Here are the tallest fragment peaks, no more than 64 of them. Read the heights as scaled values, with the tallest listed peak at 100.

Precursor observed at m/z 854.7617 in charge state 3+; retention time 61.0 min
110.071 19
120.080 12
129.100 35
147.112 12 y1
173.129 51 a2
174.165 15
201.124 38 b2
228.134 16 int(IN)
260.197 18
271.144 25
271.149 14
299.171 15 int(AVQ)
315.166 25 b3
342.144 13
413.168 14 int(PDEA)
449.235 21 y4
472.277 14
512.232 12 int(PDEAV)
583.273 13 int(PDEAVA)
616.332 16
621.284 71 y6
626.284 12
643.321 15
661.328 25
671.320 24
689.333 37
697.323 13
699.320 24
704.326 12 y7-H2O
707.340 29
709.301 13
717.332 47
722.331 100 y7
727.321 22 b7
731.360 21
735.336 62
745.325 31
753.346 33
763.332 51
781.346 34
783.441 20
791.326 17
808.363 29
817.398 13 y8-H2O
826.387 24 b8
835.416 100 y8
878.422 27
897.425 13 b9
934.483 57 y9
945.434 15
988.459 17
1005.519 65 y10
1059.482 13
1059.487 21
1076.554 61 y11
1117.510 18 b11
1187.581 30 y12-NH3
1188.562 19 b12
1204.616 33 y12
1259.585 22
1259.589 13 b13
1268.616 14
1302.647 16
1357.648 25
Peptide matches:
1) SINPDEAVAYGAAVQAAVLTGDQSSK (confidence 99%)
Mods: none | Formula: C109H176N30O41 | Calculated monoisotopic mass: 2561.2609 Da | Mass error: +0.9 ppm | Matched intensity: 49% | Backbone bonds with an ion: 17 of 25 | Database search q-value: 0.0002

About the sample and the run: Proteins were cut into peptides with trypsin.